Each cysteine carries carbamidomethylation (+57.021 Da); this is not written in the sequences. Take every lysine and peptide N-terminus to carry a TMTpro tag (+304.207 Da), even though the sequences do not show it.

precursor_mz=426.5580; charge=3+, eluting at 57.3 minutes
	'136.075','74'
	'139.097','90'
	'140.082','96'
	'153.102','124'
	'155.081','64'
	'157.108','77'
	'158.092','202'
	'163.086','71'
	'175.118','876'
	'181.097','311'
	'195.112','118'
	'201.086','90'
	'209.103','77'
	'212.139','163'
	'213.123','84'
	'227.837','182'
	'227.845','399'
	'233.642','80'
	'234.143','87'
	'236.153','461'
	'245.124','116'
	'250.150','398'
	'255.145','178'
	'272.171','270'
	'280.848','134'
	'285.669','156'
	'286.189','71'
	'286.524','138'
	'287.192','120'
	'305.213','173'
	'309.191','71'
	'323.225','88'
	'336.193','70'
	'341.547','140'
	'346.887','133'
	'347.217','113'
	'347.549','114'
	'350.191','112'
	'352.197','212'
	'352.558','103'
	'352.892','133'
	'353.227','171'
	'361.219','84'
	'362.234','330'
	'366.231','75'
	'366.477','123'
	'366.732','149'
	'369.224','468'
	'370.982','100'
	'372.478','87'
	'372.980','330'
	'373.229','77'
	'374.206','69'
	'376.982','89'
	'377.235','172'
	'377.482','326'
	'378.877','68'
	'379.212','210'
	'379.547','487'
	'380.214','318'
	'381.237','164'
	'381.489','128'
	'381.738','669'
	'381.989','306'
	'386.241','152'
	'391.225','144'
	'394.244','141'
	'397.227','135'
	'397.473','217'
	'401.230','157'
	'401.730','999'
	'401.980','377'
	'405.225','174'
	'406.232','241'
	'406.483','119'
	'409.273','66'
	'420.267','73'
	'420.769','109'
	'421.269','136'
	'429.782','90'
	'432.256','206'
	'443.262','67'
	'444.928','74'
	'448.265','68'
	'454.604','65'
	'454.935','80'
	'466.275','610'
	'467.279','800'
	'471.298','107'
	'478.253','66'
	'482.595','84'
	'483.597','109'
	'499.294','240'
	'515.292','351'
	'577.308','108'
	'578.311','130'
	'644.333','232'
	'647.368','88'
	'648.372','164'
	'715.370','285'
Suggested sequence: GHAEM[Oxidation]AVSR
Conf.: 0.90
Competing matches: none close
Molecular formula: C46[13C]7H89N15[15N]2O17S | Calculated mass: 1276.6519 Da | Share of listed intensity explained: 22% | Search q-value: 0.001 | Source protein: Uncharacterized protein KIAA0930 (KIAA0930, Q6ICG6) | Protein positions: 252-260 | Protein's organism: Homo sapiens | Neutral mass: 1276.652 Da
Interpreted peaks: y1-18 (157.108), y1-17 (158.092), y1 (175.118), y2-17 (245.124), b2^2+ (250.150), b3^2+ (285.669), whole tag (305.213), b4^2+ (350.191), y3 (361.219), b1 (362.234), prec-64^3+ (405.225), y4 (432.256), a2 (471.298), b2 (499.294), y5-64 (515.292), y6-64 (644.333), y7-64 (715.370)

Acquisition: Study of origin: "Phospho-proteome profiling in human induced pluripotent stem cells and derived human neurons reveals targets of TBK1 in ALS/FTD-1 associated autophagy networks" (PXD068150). The sample was prepared from Homo sapiens. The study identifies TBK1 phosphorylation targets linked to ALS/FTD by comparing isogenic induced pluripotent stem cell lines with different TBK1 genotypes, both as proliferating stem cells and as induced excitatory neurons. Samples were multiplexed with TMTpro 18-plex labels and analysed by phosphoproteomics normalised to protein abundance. Sample conditions: method: TMTpro 18-plex, Orbitrap HCD MS2. Cleavage enzyme: trypsin. The method of fragmentation was HCD.